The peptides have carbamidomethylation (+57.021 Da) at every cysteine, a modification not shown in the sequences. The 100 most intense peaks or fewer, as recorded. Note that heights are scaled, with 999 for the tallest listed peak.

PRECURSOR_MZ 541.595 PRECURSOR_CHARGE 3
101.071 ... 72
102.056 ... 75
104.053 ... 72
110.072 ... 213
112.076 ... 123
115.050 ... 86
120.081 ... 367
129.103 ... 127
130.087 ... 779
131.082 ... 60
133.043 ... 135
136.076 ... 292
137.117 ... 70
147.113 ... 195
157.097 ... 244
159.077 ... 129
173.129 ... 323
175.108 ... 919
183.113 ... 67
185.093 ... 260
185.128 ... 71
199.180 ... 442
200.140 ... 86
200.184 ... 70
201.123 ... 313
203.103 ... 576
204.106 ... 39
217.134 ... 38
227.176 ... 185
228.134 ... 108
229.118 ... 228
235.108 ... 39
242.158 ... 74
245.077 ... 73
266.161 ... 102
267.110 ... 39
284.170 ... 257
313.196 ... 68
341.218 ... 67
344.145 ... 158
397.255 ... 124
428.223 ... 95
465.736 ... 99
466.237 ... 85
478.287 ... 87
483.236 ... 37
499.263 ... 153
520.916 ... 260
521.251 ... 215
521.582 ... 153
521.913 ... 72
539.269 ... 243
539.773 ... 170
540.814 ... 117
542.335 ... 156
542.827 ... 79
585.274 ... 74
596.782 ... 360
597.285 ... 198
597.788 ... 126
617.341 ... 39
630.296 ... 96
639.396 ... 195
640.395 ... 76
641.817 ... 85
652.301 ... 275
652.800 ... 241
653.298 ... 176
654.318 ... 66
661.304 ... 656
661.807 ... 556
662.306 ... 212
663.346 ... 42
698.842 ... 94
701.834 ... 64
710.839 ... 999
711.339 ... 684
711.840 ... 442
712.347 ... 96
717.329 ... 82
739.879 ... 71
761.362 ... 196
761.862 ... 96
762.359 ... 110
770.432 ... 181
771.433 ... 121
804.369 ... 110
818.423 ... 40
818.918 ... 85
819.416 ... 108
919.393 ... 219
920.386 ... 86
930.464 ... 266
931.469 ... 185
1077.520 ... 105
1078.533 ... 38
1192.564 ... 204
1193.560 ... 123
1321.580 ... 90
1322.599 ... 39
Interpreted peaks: 102.056 (E immonium), 104.053 (M immonium), 110.072 (H immonium), 115.050 (y1-H2O+), 120.081 (F immonium), 131.082 (y2++), 133.043 (C(cam) immonium), 173.129 (int. TV-CO), 175.108 (a2+), 183.113 (int. TV-H2O), 185.093 (b2-H2O+), 201.123 (int. TV), 203.103 (b2+), 204.106 (b2+ 13C), 229.118 (int. VE), 245.077 (int. ED), 266.161 (int. HK), 344.145 (int. VED), 465.736 (y7++), 466.237 (y7++ 13C), 539.269 (y8++), 539.773 (y8++ 13C), 596.782 (y9++), 597.285 (y9++ 13C), 597.788 (y9++ 13C2), 639.396 (y5+), 640.395 (y5+ 13C), 652.301 (y10-H2O++), 652.800 (y10-H2O++ 13C), 653.298 (y10-H2O++ 13C2), 661.304 (y10++), 661.807 (y10++ 13C), 662.306 (y10++ 13C2), 701.834 (y11-H2O++), 710.839 (y11++), 711.339 (y11++ 13C), 711.840 (y11++ 13C2), 712.347 (y11++ 13C3), 761.362 (y12++), 761.862 (y12++ 13C), 762.359 (y12++ 13C2), 770.432 (y6+), 771.433 (y6+ 13C), 930.464 (y7+), 931.469 (y7+ 13C), 1192.564 (y9+), 1193.560 (y9+ 13C)
Best candidate: TTVEDFCMKIHKN
Chance of being right: 0.99
Could also be: none
Explained intensity: 63% | Cleavages seen: 9 of 12 | Protein: Developmentally-regulated GTP-binding protein 1 (DRG1, Q9Y295) | Protein positions: 316-328 | Species: Homo sapiens | Observed mass: 1621.763 Da | Stretches of unproven order: K9-H11, K12-N13

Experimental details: Source organism: Homo sapiens. Recorded for this sample: strain: Jurkat; extract: K-GG peptide immunoprecipitation; method: SILAC triple labelling (light/medium/heavy), basic reversed-phase fractionation; fraction: basic reversed-phase fraction 2. The experiment used HCD for fragmentation.